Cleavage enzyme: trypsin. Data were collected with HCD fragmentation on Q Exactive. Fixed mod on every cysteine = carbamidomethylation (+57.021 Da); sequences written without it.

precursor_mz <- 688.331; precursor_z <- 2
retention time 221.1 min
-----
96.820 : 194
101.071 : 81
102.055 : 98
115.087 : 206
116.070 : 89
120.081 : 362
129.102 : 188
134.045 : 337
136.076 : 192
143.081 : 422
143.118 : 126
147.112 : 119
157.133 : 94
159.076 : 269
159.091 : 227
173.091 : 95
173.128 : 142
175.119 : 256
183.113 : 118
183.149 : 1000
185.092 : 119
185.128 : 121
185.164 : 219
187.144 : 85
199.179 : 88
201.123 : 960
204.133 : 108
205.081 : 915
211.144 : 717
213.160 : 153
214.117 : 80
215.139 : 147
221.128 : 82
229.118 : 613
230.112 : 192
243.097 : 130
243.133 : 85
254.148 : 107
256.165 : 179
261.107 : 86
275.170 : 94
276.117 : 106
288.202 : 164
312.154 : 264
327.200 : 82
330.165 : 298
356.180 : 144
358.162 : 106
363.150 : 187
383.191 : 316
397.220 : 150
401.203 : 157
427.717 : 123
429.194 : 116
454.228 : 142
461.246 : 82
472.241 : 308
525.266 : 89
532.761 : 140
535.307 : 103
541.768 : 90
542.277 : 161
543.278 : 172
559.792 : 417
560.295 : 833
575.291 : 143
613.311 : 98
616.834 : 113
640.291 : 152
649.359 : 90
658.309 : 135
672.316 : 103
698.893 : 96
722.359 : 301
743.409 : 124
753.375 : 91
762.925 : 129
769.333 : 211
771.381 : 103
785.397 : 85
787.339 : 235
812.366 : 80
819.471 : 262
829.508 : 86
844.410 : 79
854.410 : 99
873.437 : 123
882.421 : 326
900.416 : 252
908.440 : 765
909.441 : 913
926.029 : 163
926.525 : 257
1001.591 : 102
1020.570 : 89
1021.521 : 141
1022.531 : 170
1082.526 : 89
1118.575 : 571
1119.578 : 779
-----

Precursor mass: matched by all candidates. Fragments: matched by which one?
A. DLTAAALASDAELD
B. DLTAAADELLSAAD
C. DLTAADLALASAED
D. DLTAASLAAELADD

Answer: B, DLTAAADELLSAAD.

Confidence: near certain, 99%
Peak assignments: [(102.06, "Imm-E"), (134.05, "y1"), (201.12, "a2"), (205.08, "y2"), (214.12, "int. AAA"), (229.12, "b2"), (230.11, "int. SAA"), (276.12, "y3"), (312.15, "b3-H2O"), (330.17, "b3"), (358.16, "int. DEL"), (363.15, "y4"), (383.19, "b4-H2O"), (401.20, "b4"), (454.23, "b5-H2O"), (472.24, "b5"), (525.27, "b6-H2O"), (543.28, "b6"), (640.29, "b7-H2O"), (658.31, "b7"), (769.33, "b8-H2O"), (787.34, "b8"), (882.42, "b9-H2O"), (900.42, "b9"), (1082.53, "b11-H2O")]